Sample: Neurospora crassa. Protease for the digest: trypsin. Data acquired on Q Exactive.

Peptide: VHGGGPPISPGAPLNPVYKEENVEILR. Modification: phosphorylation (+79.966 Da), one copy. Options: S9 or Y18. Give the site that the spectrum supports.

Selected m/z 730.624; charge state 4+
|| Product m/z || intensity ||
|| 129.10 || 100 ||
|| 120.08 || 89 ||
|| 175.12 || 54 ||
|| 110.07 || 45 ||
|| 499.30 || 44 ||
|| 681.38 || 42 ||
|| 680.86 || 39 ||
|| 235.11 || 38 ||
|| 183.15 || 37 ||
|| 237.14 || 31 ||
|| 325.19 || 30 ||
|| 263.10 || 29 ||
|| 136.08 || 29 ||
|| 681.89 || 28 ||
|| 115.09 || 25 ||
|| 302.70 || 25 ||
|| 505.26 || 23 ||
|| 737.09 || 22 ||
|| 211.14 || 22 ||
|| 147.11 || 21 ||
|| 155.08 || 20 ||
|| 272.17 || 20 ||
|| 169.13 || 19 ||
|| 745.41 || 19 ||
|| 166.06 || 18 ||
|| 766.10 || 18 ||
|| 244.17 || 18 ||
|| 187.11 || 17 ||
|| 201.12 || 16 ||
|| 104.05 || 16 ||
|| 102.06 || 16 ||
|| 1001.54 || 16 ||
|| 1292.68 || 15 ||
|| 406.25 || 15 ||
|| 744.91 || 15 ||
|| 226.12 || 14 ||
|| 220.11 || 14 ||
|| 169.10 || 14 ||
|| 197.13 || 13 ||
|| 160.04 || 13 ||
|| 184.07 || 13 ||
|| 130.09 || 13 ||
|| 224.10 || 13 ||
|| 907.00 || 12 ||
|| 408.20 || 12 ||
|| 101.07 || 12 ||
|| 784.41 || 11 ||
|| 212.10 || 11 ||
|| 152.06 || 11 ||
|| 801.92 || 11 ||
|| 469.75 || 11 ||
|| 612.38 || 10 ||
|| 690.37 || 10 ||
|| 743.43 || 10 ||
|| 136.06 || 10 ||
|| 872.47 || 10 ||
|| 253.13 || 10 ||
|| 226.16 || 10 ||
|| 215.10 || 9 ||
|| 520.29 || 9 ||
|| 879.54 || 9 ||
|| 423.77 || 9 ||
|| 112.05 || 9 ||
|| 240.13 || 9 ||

The modification resides on S9; written in full, VHGGGPPIS(+79.97)PGAPLNPVYKEENVEILR. The assignment to S9 agrees with y12++ at 744.91, y15++ at 907.00 and y10 at 1292.68, while the assignment to Y18 does not.

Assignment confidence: near certain
Peak assignments: imm(E) 102.06; imm(H) 110.07; imm(Y) 136.08; y1 175.12; internal-GGP 212.10; internal-PGA 226.12; b2 237.14; b6++ 253.13; internal-PLN 325.19; b5 408.20; b11-H3PO4++ 469.75; b6 505.26; y5-NH3 612.38; y6 743.43; y12++ 744.91; y12++ iso1 745.41; b9-H3PO4 784.41; y13++ 801.92; y7 872.47; y15++ 907.00; y8 1001.54; y10 1292.68